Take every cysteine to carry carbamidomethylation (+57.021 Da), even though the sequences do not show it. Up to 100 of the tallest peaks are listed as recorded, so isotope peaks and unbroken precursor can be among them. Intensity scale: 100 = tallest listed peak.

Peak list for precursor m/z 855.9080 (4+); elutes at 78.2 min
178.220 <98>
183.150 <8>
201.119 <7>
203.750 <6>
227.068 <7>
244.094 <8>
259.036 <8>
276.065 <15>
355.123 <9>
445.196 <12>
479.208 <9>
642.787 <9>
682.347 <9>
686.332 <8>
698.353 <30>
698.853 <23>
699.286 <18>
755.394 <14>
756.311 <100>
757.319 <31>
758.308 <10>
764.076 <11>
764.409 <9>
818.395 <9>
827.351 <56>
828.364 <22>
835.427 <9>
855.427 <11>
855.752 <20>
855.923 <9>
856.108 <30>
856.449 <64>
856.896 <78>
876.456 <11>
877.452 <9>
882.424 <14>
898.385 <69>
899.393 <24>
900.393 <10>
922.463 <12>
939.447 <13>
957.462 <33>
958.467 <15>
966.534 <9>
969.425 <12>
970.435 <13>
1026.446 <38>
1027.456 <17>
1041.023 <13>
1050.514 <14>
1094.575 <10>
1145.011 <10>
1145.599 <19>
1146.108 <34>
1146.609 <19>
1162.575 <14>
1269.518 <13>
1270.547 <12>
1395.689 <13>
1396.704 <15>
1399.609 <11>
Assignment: DSK(+114.04)GLAAAEPTANGGLALASIEDQGAAAGGYCGSR
Match probability: 0.90
Modifications: a diglycine remnant of ubiquitin on K3
Elemental formula: C140H226N44O54S
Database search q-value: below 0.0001
Protein: Neutral amino acid transporter B(0) (SLC1A5, Q15758)
Position in protein: 8-42
Order taken from the database: D1-K3, G4-E9, P10-L18, A19-E22, D23-Q24, G30-Y31, C32-R35
Annotated peaks: 756.311 -> y7, 898.385 -> y9, 827.351 -> y8, 1026.446 -> y11, 957.462 -> b9, 757.319 -> y7+i, 899.393 -> y9+i, 699.286 -> y6, 1027.456 -> y11+i, 958.467 -> b9+i, 1269.518 -> y13, 970.435 -> y10+i, 939.447 -> b9-H2O, 969.425 -> y10, 445.196 -> b3, 876.456 -> b18^2, 900.393 -> y9+2i, 479.208 -> y4, 244.094 -> int(DQ)

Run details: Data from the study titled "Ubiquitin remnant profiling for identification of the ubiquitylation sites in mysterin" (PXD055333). The sample originates from Homo sapiens. Recorded for this sample: strain: HEK293T; material: cells; genotype: mysterin RZ finger mutant (H4509A) overexpression; extract: K-ε-GG ubiquitin remnant peptide enrichment. Cleaved with trypsin. Which instrument and fragmentation? Orbitrap Fusion Lumos and HCD.